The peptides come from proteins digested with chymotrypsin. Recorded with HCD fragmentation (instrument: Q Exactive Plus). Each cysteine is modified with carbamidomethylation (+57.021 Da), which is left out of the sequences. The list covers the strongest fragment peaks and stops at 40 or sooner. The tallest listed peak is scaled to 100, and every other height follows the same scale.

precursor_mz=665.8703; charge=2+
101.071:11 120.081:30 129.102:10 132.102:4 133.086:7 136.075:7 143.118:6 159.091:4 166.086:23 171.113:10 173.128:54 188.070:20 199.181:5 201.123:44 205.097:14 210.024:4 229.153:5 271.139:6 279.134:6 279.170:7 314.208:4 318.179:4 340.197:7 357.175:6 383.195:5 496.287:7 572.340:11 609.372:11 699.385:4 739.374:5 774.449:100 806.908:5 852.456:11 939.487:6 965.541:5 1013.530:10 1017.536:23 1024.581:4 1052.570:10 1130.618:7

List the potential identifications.
SLIGADPREIIF
Conf.: 0.99

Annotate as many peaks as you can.
120.08 = immonium F, 143.12 = int(IG-CO), 166.09 = y1, 171.11 = int(IG), 173.13 = a2, 201.12 = b2, 279.17 = y2, 314.21 = b3, 357.18 = int(IGAD), 496.29 = int(PREI), 609.37 = int(PREII), 774.45 = y6, 939.49 = b9, 1017.54 = y9, 1024.58 = a10, 1052.57 = b10, 1130.62 = y10

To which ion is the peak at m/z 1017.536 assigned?
The peak at m/z 1017.536 comes from y9, that is, the last 9 residues (GADPREIIF), charge 1+.

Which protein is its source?
Cysteine desulfurase (NFS1, Q9Y697), residues 112 to 123.